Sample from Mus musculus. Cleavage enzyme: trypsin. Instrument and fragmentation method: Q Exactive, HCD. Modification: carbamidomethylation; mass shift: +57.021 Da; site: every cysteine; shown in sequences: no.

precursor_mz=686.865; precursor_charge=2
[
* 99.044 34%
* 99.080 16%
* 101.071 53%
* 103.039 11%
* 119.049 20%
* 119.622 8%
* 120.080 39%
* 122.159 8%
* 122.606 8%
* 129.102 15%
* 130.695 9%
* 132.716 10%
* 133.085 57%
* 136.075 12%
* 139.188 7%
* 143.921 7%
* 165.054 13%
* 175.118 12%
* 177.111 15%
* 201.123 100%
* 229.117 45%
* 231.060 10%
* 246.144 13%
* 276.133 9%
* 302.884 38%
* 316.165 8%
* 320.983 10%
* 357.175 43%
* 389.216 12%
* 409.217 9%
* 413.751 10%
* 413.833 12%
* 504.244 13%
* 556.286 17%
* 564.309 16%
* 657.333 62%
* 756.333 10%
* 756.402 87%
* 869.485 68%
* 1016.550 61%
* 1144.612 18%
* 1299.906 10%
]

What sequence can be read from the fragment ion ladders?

Precursor: m/z 686.865; charge: 2+; neutral mass: 1371.715 Da.

Series: y; read from: C-terminus; start: water plus a proton (19.018):
y1 175.118: +156.100 = R
y3 409.217: +234.099 = a gap, perhaps A + Y, or F + S, or H + P
y4 556.286: +147.069 = F
y5 657.333: +101.047 = T
y6 756.402: +99.069 = V
y7 869.485: +113.083 = L/I
y8 1016.550: +147.065 = F
y9 1144.612: +128.062 = Q
Taking the last y ion from MH+ leaves 228.11 = a gap, perhaps D + L/I, or E + V, or M + P

b ladder, starting at 1.007 for a proton, read from the N-terminus:
b2 229.117: +228.110 = a gap, perhaps D + L/I, or E + V, or M + P
b3 357.175: +128.058 = Q
b4 504.244: +147.069 = F

Putting the steps together: [228.110 Da]QFLVTF[234.099 Da]R. This is not a full sequence. L stands for leucine or isoleucine, which have the same mass.

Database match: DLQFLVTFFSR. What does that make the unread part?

DL weighs 228.111, for the gap of 228.110.
FS weighs 234.100, for the gap of 234.099.
Total: 1371.719 Da calculated, 1371.715 Da from the precursor.

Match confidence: high
Marked peaks: 175.118 is y1+ +R, 409.217 is y3+ +FS, 556.286 is y4+ +F, 657.333 is y5+ +T, 756.402 is y6+ +V, 869.485 is y7+ +L, 1016.550 is y8+ +F, 1144.612 is y9+ +Q, 229.117 is b2+ +DL, 357.175 is b3+ +Q, 504.244 is b4+ +F, 201.123 is a2+, 276.133 is internal QF, 389.216 is internal LQF, 101.071 is imm. Q, 120.080 is imm. F